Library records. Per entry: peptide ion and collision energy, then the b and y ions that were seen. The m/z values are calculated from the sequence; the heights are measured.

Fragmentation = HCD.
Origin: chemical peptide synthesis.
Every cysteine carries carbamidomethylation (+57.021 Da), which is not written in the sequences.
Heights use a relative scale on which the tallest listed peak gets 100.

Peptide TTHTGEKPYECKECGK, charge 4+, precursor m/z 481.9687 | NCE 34
147.113,9 "y1";
203.103,14 "b2";
204.134,19 "y2";
311.155,4 "y5²⁺";
340.162,17 "b3";
364.165,35 "y3";
390.835,46 "y9³⁺";
391.170,53 "y6²⁺";
433.534,2 "y10³⁺";
441.209,8 "b4";
455.691,7 "y7²⁺";
478.222,1 "b12³⁺";
493.208,35 "y4";
495.555,6 "y12³⁺";
498.231,7 "b5";
529.238,21 "y13³⁺";
537.223,36 "y8²⁺";
572.767,3 "b10²⁺";
574.924,36 "y14³⁺";
585.750,100 "y9²⁺";
608.607,13 "y15³⁺";
621.302,17 "y5";
627.273,13 "b6";
649.797,9 "y10²⁺";
652.782,2 "b11²⁺";
714.318,3 "y11²⁺";
742.829,14 "y12²⁺";
755.368,4 "b7";
781.333,24 "y6";
793.353,22 "y13²⁺";
910.376,30 "y7";
1073.439,15 "y8";
1170.492,16 "y9"

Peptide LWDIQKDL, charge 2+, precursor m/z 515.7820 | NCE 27
132.102,5 "y1";
300.171,36 "b2";
375.224,17 "y3";
415.198,14 "b3";
459.240,11 "y7²⁺";
503.282,11 "y4";
616.366,14 "y5";
731.393,100 "y6";
899.462,8 "b7";
917.473,32 "y7"

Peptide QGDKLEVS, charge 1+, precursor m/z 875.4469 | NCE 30
186.087,14 "b2";
301.114,37 "b3";
429.209,49 "b4";
542.293,61 "b5";
575.340,19 "y5";
671.336,100 "b6";
770.404,70 "b7"

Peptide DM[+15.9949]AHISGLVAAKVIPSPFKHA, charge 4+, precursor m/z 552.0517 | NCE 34
227.114,100 "y2";
263.070,15 "b2";
300.169,79 "y5²⁺";
334.107,4 "b3";
336.145,3 "b6²⁺";
343.685,2 "y6²⁺";
355.209,21 "y3";
364.655,9 "b7²⁺";
392.211,35 "y7²⁺";
398.905,3 "y11³⁺";
404.213,1 "b12³⁺";
421.197,12 "b8²⁺";
422.584,8 "y12³⁺";
448.753,4 "y8²⁺";
455.606,7 "y13³⁺";
470.731,10 "b9²⁺";
471.166,27 "b4";
498.287,3 "y9²⁺";
502.277,22 "y4";
506.250,11 "b10²⁺";
541.319,2 "y16³⁺";
541.769,3 "b11²⁺";
562.335,12 "y10²⁺";
584.250,22 "b5";
597.853,17 "y11²⁺";
599.330,95 "y5";
605.816,9 "b12²⁺";
624.700,4 "y18³⁺";
633.372,36 "y12²⁺";
648.379,6 "y19³⁺";
655.350,62 "b13²⁺";
660.364,2 "b19³⁺";
671.282,7 "b6";
682.906,18 "y13²⁺";
686.362,21 "y6";
711.892,32 "b14²⁺";
728.303,38 "b7";
767.959,2 "y15²⁺";
783.415,66 "y7";
803.935,3 "b16²⁺";
811.475,4 "y16²⁺";
841.387,64 "b8";
896.499,14 "y8";
940.456,16 "b9";
995.567,7 "y9";
1011.493,8 "b10";
1082.530,16 "b11";
1210.625,2 "b12"

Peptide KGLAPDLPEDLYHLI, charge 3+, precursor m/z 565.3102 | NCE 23
245.186,2 "y2";
329.700,1 "y5²⁺";
348.208,2 "b7²⁺";
370.245,6 "b4";
382.245,4 "y3";
387.213,1 "y6²⁺";
396.734,5 "b8²⁺";
461.256,2 "b9²⁺";
500.261,100 "y8²⁺";
518.769,3 "b10²⁺";
545.308,10 "y4";
556.803,3 "y9²⁺";
575.311,1 "b11²⁺";
582.325,33 "b6";
658.392,4 "y5";
662.843,3 "y11²⁺";
695.409,67 "b7";
725.372,2 "b13²⁺";
773.419,13 "y6";
781.914,2 "b14²⁺";
902.462,9 "y7";
921.504,1 "b9";
999.515,14 "y8";
1036.531,3 "b10"

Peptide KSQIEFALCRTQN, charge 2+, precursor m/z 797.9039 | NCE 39
133.061,28 "y1";
216.134,33 "b2";
261.119,14 "y2";
344.193,42 "b3";
518.268,28 "y4";
678.299,42 "y5";
791.383,50 "y6";
862.420,92 "y7";
1009.488,86 "y8";
1138.531,100 "y9";
1251.615,33 "y10"

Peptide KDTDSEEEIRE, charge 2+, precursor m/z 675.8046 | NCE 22
148.060,2 "y1";
244.129,43 "b2";
304.162,27 "y2";
345.177,14 "b3";
417.246,100 "y3";
460.204,88 "b4";
546.288,21 "y4";
547.236,7 "b5";
602.278,67 "b10²⁺";
804.373,8 "y6";
805.321,7 "b7";
891.405,46 "y7";
934.364,32 "b8";
1047.448,7 "b9";
1107.480,43 "y9";
1222.507,74 "y10"

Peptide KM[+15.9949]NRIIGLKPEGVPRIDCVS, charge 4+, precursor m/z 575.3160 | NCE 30
106.050,32 "y1";
205.118,5 "y2";
273.644,1 "b4²⁺";
330.187,1 "b5²⁺";
386.729,1 "b6²⁺";
423.711,1 "y7²⁺";
432.920,2 "b11³⁺";
451.927,1 "b12³⁺";
471.781,7 "b8²⁺";
484.950,10 "b13³⁺";
535.829,24 "b9²⁺";
547.299,2 "y15³⁺";
569.335,7 "b15³⁺";
584.355,2 "b10²⁺";
614.803,1 "y11²⁺";
645.372,25 "b17³⁺";
648.876,4 "b11²⁺";
659.366,1 "b5";
677.387,13 "b12²⁺";
698.715,100 "b18³⁺";
724.054,3 "y19³⁺";
726.921,4 "b13²⁺";
731.738,25 "b19³⁺";
763.903,1 "y14²⁺";
772.450,1 "b6";
846.414,15 "y7";
942.555,4 "b8";
1047.569,2 "b18²⁺";
1070.650,4 "b9"